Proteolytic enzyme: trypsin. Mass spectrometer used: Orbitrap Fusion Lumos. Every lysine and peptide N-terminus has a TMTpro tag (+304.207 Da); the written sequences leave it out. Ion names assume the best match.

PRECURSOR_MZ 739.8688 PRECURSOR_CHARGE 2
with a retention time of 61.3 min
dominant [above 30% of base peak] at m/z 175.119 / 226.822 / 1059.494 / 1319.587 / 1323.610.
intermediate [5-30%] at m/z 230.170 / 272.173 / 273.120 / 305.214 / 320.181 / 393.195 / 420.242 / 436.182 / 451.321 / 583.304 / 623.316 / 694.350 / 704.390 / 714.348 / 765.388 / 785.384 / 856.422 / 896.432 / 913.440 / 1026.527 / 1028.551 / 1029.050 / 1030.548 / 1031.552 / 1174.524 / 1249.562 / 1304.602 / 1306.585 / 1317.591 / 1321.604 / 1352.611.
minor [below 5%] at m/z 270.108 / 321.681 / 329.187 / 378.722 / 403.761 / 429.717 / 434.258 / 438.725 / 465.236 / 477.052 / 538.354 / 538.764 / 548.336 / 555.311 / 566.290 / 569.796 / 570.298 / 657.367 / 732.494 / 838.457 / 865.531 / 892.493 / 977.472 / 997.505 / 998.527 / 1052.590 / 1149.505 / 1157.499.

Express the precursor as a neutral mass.
1477.723 Da, from (m/z − 1.00728) × 2.

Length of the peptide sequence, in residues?
Length: 10 residues.

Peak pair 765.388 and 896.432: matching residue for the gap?
A difference of 131.044 is observed; it matches methionine (M), residue mass 131.040.

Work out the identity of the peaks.
| m/z | ion |
|---|---|
| 175.119 | y1 |
| 273.120 | y2-NH3 |
| 305.214 | cleaved tag |
| 420.242 | b1 |
| 436.182 | y3-NH3 |
| 555.311 | a2 |
| 566.290 | y4 |
| 583.304 | b2 |
| 623.316 | y5 |
| 694.350 | y6 |
| 714.348 | b3 |
| 765.388 | y7 |
| 785.384 | b4 |
| 856.422 | b5 |
| 896.432 | y8 |
| 913.440 | b6 |
| 998.527 | a7 |
| 1026.527 | b7 |
| 1059.494 | y9 |

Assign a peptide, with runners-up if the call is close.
{"DYMAAGLYDR": 0.99}

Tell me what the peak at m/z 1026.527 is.
m/z 1026.527: b7, the first 7 residues (DYMAAGL), charge 1+.

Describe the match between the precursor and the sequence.
m/z calculated: 739.8671. Resulting error: +2.3 ppm.

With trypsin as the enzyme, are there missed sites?
Missed cleavages: none.

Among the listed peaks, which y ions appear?
y1, y4, y5, y6, y7, y8 and y9.